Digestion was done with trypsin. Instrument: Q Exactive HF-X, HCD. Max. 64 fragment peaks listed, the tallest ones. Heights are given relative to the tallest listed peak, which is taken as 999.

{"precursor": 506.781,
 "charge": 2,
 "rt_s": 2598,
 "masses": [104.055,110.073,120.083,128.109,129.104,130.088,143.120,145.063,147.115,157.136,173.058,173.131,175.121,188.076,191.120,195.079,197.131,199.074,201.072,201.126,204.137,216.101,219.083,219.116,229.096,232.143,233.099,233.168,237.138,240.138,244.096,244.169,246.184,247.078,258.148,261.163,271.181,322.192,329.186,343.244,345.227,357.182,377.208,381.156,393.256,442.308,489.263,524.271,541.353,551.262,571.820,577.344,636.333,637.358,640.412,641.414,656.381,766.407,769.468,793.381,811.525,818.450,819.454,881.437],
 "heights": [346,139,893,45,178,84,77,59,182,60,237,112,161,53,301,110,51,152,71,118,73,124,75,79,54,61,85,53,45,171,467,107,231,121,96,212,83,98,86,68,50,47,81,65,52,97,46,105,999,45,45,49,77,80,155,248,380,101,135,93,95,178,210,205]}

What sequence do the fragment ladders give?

Precursor m/z 506.781, charge 2+, neutral mass 1011.547 Da.

y ions read from the C-terminal end; the starting point is water plus a proton (19.018):
y1 175.121: +156.103 = R
y2 232.143: +57.022 = G
y3 345.227: +113.084 = L/I
y5 541.353: +196.126 = tentatively P + V, order unknown
y6 656.381: +115.028 = D
y7 769.468: +113.087 = L/I
Interval from the last y ion to the full peptide (MH+): 243.09 = tentatively D + Q, or E + N, or G + W, order unknown

b ladder (N-terminus first), start = proton (1.007):
b2 173.058: +172.051 = tentatively D + G, order unknown
b3 244.096: +71.038 = A
b4 357.182: +113.086 = L/I

Partial sequence: (172.051 Da)ALD(196.126 Da)LGR. Any L could be I.

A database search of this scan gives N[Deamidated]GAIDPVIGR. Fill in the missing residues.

N[Deamidated]G weighs 172.048, for the gap of 172.051.
PV weighs 196.121, for the gap of 196.126.
Its calculated mass is 1011.535 Da, and the precursor gives 1011.547.

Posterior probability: 0.98
Interpreted peaks: 175.121: y1, 232.143: y2, 345.227: y3, 541.353: y5, 271.181: y5++, 656.381: y6, 769.468: y7, 173.058: b2, 244.096: b3, 357.182: b4, 145.063: a2, 216.101: a3, 329.186: a4